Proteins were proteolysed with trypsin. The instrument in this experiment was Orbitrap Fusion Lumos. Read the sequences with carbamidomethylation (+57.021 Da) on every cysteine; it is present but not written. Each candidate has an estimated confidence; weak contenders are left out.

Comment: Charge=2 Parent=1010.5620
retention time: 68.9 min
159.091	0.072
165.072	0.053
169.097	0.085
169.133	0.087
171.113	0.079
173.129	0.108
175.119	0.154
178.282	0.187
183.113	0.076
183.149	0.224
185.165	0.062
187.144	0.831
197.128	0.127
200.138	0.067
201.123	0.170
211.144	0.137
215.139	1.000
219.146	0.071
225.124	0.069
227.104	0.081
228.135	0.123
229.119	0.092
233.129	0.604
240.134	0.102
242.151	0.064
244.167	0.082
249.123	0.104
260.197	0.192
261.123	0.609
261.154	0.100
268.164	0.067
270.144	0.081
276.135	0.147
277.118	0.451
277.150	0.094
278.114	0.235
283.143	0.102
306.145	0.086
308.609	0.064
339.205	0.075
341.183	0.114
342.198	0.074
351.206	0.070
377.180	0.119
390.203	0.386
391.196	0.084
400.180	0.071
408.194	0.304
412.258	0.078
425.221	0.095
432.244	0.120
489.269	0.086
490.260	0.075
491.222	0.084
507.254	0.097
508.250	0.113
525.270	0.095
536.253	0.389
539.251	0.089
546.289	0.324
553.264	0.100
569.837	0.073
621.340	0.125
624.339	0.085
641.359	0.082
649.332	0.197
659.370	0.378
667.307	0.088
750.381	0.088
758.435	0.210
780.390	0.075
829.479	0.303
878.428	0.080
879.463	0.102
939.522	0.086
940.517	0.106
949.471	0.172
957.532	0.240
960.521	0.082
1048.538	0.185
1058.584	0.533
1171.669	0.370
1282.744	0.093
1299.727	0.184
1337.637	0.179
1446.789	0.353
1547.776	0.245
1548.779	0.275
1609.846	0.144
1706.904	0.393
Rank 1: TLVPYFQLTQAVLNGDLK 0.99
Calculated mass: 2019.1041 Da; Intensity explained: 45%; Bonds covered: 14 of 17; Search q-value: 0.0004; Order not fixed by the main ion series: T1-L2, G15-D16, L17-K18
Labelled peaks: 187.144 = a2; 197.128 = b2-H2O; 215.139 = b2; 260.197 = y2; 400.180 = int LNGD; 408.194 = int PYF; 412.258 = int QAVL; 432.244 = y4; 536.253 = int PYFQ; 546.289 = y5; 641.359 = y6-H2O; 649.332 = int PYFQL; 659.370 = y6; 750.381 = int PYFQLT; 758.435 = y7; 829.479 = y8; 939.522 = y9-H2O; 940.517 = y9-NH3; 957.532 = y9; 1058.584 = y10; 1171.669 = y11; 1299.727 = y12; 1446.789 = y13; 1609.846 = y14; 1706.904 = y15